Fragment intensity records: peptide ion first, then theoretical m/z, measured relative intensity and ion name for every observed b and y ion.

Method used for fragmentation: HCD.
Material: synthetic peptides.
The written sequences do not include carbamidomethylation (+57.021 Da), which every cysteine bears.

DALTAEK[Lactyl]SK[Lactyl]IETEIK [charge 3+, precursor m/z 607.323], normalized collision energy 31
  (147.113 5180) (y1+)
  (187.071 9999) (b2+)
  (245.647 345) (y4++)
  (260.197 5239) (y2+)
  (300.155 2898) (b3+)
  (366.711 236) (y6++)
  (389.239 1121) (y3+)
  (401.203 4812) (b4+)
  (466.769 937) (y7++)
  (472.240 1472) (b5+)
  (490.287 4067) (y4+)
  (510.285 1098) (y8++)
  (601.283 815) (b6+)
  (601.319 2719) (b10++)
  (610.343 1515) (y9++)
  (619.330 8549) (y5+)
  (710.383 356) (y11++)
  (716.364 35) (b12++)
  (732.414 9677) (y6+)
  (760.906 980) (y12++)
  (780.886 258) (b13++)
  (801.399 705) (b7+)
  (932.530 3601) (y7+)
  (1019.562 8173) (y8+)
  (1088.547 62) (b9+)
  (1219.678 2549) (y9+)
  (1348.721 807) (y10+)
  (1419.758 330) (y11+)

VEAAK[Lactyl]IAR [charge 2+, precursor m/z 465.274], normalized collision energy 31
  (175.119 1880) (y1+)
  (229.118 5302) (b2+)
  (246.156 1215) (y2+)
  (280.182 579) (y4++)
  (300.155 903) (b3+)
  (315.700 331) (y5++)
  (351.219 433) (y6++)
  (359.240 3203) (y3+)
  (371.193 259) (b4+)
  (559.356 1482) (y4+)
  (630.393 2649) (y5+)
  (701.430 9999) (y6+)
  (830.473 3078) (y7+)

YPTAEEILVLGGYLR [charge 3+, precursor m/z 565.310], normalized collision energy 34
  (175.119 864) (y1+)
  (261.123 41) (b2+)
  (288.203 207) (y2+)
  (339.700 65) (y6++)
  (362.171 63) (b3+)
  (433.208 145) (b4+)
  (451.266 135) (y3+)
  (508.288 1000) (y4+)
  (562.251 274) (b5+)
  (565.309 9999) (y5+)
  (678.393 3320) (y6+)
  (691.293 1178) (b6+)
  (777.462 1149) (y7+)
  (804.377 1866) (b7+)
  (890.546 178) (y8+)
  (917.461 946) (b8+)
  (1016.530 227) (b9+)

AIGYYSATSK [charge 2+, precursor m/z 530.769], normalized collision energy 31
  (147.113 2939) (y1+)
  (185.128 4043) (b2+)
  (234.145 715) (y2+)
  (242.150 1462) (b3+)
  (247.134 15) (y5++)
  (328.666 68) (y6++)
  (335.193 1439) (y3+)
  (405.213 69) (b4+)
  (406.230 767) (y4+)
  (410.198 97) (y7++)
  (438.709 37) (y8++)
  (493.262 1723) (y5+)
  (495.251 300) (y9++)
  (656.325 3017) (y6+)
  (819.388 1200) (y7+)
  (876.410 9999) (y8+)
  (914.425 18) (b9+)
  (989.494 128) (y9+)

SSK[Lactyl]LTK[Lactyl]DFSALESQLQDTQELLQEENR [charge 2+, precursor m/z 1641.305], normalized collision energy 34
  (175.119 3969) (y1+)
  (289.162 5512) (y2+)
  (375.187 8979) (b3+)
  (418.204 6484) (y3+)
  (488.271 2964) (b4+)
  (547.247 7138) (y4+)
  (589.319 2143) (b5+)
  (675.306 9345) (y5+)
  (788.390 9999) (y6+)
  (901.474 6152) (y7+)
  (904.462 2073) (b7+)
  (1030.516 4421) (y8+)
  (1051.531 1105) (b8+)
  (1158.575 3283) (y9+)
  (1259.623 6816) (y10+)
  (1374.650 4921) (y11+)
  (1502.708 4184) (y12+)
  (1615.792 4062) (y13+)
  (1830.883 2071) (y15+)
  (1959.925 1565) (y16+)

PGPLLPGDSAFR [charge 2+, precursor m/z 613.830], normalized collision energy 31
  (155.081 1961) (b2+)
  (175.119 2445) (y1+)
  (252.134 1160) (b3+)
  (326.656 104) (y6++)
  (365.218 2031) (b4+)
  (375.182 489) (y7++)
  (431.725 295) (y8++)
  (478.302 2475) (b5+)
  (480.257 1389) (y4+)
  (536.793 306) (y10++)
  (595.283 23) (y5+)
  (632.377 28) (b7+)
  (652.305 283) (y6+)
  (749.358 9999) (y7+)
  (862.442 1795) (y8+)
  (905.473 66) (b10+)
  (975.526 142) (y9+)
  (1072.579 518) (y10+)
  (1129.600 501) (y11+)

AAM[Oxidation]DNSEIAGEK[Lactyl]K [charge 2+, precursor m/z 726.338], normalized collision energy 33
  (143.081 1455) (b2+)
  (147.113 1693) (y1+)
  (290.117 1582) (b3+)
  (347.229 7450) (y2+)
  (359.211 236) (y6++)
  (405.144 1076) (b4+)
  (476.271 997) (y3+)
  (519.187 503) (b5+)
  (533.293 7314) (y4+)
  (581.783 83) (y10++)
  (604.330 9999) (y5+)
  (606.219 411) (b6+)
  (655.301 438) (y11++)
  (690.819 164) (y12++)
  (717.414 5424) (y6+)
  (735.261 358) (b7+)
  (846.457 3308) (y7+)
  (848.345 190) (b8+)
  (919.383 93) (b9+)
  (933.489 5488) (y8+)
  (1047.532 3366) (y9+)
  (1105.447 86) (b11+)
  (1162.559 6147) (y10+)
  (1309.594 609) (y11+)

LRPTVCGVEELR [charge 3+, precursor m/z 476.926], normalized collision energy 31
  (144.605 115) (y2++)
  (175.119 4543) (y1+)
  (234.650 277) (b4++)
  (270.192 3674) (b2+)
  (288.203 2680) (y2+)
  (323.182 373) (y5++)
  (351.693 127) (y6++)
  (364.200 1288) (b6++)
  (392.710 1617) (b7++)
  (417.246 2467) (y3+)
  (431.708 374) (y7++)
  (442.245 34) (b8++)
  (468.293 6201) (b4+)
  (546.288 9999) (y4+)
  (567.361 5869) (b5+)
  (571.287 75) (b10++)
  (580.292 615) (y10++)
  (627.829 83) (b11++)
  (645.357 1887) (y5+)
  (702.378 7231) (y6+)
  (727.392 1081) (b6+)
  (784.413 4421) (b7+)
  (862.409 2888) (y7+)
  (883.482 228) (b8+)
  (961.477 87) (y8+)
  (1062.525 156) (y9+)